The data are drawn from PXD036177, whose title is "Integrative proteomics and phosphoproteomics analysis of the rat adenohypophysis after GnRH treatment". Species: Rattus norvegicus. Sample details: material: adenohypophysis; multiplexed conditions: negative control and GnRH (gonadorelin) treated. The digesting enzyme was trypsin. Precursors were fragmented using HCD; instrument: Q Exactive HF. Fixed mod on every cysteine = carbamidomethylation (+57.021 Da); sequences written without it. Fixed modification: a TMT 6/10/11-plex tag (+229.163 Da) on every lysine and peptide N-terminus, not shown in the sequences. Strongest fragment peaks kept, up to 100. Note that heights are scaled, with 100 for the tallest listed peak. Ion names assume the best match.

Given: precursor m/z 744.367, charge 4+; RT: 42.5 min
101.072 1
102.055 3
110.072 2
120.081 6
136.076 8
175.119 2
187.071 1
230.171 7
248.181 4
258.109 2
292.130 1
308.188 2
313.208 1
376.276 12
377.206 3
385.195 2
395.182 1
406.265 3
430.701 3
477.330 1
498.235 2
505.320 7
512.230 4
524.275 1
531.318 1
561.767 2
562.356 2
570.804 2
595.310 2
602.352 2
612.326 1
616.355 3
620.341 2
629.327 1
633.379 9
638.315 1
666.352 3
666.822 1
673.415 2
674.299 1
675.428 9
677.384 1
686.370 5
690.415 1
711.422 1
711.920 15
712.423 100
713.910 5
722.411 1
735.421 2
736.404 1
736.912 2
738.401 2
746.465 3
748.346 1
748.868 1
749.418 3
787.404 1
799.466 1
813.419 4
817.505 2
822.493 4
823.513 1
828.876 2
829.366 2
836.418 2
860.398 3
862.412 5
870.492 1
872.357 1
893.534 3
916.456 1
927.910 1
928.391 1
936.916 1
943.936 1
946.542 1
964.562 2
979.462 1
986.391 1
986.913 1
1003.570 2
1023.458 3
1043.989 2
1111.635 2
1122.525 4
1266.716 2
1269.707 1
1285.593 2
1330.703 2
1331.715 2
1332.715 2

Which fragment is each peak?
376.28	y1
505.32	y2
633.38	y3
746.47	y4
817.51	y5
946.54	y6
1003.57	y7
629.33	b3
395.18	b4++
860.40	b5
430.70	b5++
1023.46	b6
512.23	b6++
1122.53	b7
561.77	b7++
1285.59	b8
828.88	b11++
936.92	b13++
616.36	y3-NH3
308.19	y3-H2O++
836.42	y13-H2O++
927.91	b13-H2O++
928.39	b13-NH3++
258.11	int(GEA)
101.07	immonium Q
102.06	immonium E
110.07	immonium H
120.08	immonium F
136.08	immonium Y
230.17	cleaved tag

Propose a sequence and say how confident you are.
HFDCAYVYQNESEVGEAIQEK (99%)
Probably mixed in: M(+15.99)FAAFPTTK/2 at m/z 744.42, with b2 524.28, b3 595.31, b4 666.35, y4 675.43, b5 813.42, y5 822.49, y6 893.53, y8 1111.64